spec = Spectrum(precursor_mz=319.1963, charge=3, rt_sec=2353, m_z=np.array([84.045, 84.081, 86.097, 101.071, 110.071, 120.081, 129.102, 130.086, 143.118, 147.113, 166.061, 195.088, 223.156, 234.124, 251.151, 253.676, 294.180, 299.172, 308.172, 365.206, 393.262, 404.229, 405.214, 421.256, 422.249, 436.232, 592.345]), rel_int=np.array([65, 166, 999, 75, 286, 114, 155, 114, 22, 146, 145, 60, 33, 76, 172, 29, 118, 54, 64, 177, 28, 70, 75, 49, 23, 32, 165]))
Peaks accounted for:
mz,ion
147.113,y1 +K
294.180,y2 +F
592.345,y5 +GIQ
365.206,y6 2+ +H
421.256,b4
129.102,y1-H2O
130.086,y1-NH3
404.229,y3-H2O
405.214,y3-NH3
393.262,a4
195.088,HG internal
223.156,IH-CO internal
251.151,IH internal
299.172,GIQ internal
308.172,IHG internal
436.232,HGIQ internal
84.045,imm Q-NH3
84.081,imm K-NH3
86.097,imm L/I
101.071,imm Q
110.071,imm H
120.081,imm F
Sequence: LIHGIQFK
Conf.: confident
Also possible: none
Modifications: none
Molecular formula: C46H74N12O10
Bonds covered: 5 of 7
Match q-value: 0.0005
Protein match: 60s ribosomal protein L31, putative (BN1205_080490, B9Q1A7)
Protein positions: 27-34
Species: Toxoplasma gondii
Neutral mass: 954.567 Da

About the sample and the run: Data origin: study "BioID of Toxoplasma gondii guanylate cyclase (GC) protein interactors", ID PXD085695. The sample material stems from Toxoplasma gondii RH. Digestion protease: trypsin. Instrument | Q Exactive.